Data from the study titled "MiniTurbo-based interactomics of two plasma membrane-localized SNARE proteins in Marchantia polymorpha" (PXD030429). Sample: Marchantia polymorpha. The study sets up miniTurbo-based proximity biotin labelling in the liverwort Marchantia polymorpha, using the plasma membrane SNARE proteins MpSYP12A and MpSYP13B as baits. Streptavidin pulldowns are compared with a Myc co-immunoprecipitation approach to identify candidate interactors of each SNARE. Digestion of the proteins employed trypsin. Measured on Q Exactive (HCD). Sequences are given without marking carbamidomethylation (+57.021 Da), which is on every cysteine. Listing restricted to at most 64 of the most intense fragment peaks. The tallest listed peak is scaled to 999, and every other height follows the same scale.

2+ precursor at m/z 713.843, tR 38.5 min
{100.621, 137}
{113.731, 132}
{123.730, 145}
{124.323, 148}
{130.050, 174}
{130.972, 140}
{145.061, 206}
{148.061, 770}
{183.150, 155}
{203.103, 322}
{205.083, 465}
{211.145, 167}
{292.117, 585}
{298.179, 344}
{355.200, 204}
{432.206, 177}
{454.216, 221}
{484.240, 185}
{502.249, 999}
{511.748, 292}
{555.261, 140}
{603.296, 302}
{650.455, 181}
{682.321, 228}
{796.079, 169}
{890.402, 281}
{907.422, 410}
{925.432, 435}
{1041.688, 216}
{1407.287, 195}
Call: QETSHVAATPLSGE
Assignment confidence: 0.99
Modifications: none
Theoretical neutral mass: 1425.6736 Da
Matched intensity: 72%
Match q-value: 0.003
Termini: one end was not made by the enzyme
Residues whose order the peaks leave open: Q1-V6
Assigned peaks:
{100.621, 137} (unassigned)
{113.731, 132} (unassigned)
{123.730, 145} (unassigned)
{124.323, 148} (unassigned)
{130.050, 174} (y1-18)
{130.972, 140} (unassigned)
{145.061, 206} (int SG)
{148.061, 770} (y1)
{183.150, 155} (int PL-28)
{203.103, 322} (unassigned)
{205.083, 465} (y2)
{211.145, 167} (int PL)
{292.117, 585} (y3)
{298.179, 344} (int PLS)
{355.200, 204} (int PLSG)
{432.206, 177} (unassigned)
{454.216, 221} (b9-18(2+))
{484.240, 185} (y5-18)
{502.249, 999} (y5)
{511.748, 292} (b10(2+))
{555.261, 140} (unassigned)
{603.296, 302} (y6)
{650.455, 181} (unassigned)
{682.321, 228} (b6)
{796.079, 169} (unassigned)
{890.402, 281} (unassigned)
{907.422, 410} (b9-18)
{925.432, 435} (b9)
{1041.688, 216} (unassigned)
{1407.287, 195} (unassigned)